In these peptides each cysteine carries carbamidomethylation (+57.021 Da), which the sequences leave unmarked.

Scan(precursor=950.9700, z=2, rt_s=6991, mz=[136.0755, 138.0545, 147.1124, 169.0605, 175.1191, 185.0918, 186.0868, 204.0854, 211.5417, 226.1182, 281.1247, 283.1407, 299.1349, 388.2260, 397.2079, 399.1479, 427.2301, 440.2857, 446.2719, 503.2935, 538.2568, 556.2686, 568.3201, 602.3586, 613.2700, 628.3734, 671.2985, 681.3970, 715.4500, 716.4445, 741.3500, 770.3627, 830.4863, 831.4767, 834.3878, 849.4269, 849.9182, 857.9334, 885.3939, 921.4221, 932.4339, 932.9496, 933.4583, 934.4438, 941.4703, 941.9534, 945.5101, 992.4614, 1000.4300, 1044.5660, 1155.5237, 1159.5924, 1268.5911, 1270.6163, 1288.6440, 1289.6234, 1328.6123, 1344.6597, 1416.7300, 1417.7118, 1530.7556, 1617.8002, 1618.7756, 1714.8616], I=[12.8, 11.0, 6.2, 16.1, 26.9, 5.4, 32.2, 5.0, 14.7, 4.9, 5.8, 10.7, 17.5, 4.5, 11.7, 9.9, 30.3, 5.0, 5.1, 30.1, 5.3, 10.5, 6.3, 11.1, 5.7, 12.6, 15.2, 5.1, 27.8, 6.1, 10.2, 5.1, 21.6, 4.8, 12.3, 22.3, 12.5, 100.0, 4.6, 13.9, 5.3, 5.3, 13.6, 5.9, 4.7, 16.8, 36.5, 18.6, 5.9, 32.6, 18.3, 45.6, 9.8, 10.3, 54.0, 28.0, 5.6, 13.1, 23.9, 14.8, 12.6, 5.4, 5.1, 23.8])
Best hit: GQPSNKEDVDDLVSQLR selected as M+1 (prob. 90%)
Monoisotopic mass: 1898.9334 Da; Matched intensity: 67%; Protein match: Nucleoprotein TPR (TPR, P12270); Protein's organism: Homo sapiens; Neutral mass: 1899.925 Da (M+1 peak)
Peak annotations: y1 175.1191; y4 503.2935; y5 602.3586; y6 715.4500; y7 830.4863; y8 945.5101; y9 1044.5660; y10 1159.5924; y11 1288.6440; y12 1416.7300; y13 1530.7556; y14 1617.8002; y15 1714.8616; y15++ 857.9334; b2 186.0868; b3 283.1407; b7 741.3500; y11-H2O 1270.6163; y15-NH3++ 849.4269; b2-NH3 169.0605; prec-H2O++ 941.4703; prec-NH3++ 941.9534; int PS 185.0918; int QP 226.1182; int PSN-H2O 281.1247; int PSN 299.1349; int PSNK 427.2301; int PSNKE 556.2686; int PSNKED 671.2985

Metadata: Organism(s): Homo sapiens. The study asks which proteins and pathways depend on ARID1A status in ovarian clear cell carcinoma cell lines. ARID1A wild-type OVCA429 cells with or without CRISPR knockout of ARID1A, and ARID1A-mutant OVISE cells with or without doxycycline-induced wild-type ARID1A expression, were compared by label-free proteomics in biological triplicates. The sample: strain: OVISE; material: cultured cells; genotype: ARID1A mutant with tet-inducible wild-type ARID1A; treatment: vehicle (DMSO); time: 96 h; medium: RPMI 1640 with 10% fetal calf serum. The sample was digested using trypsin. Fragmentation | HCD.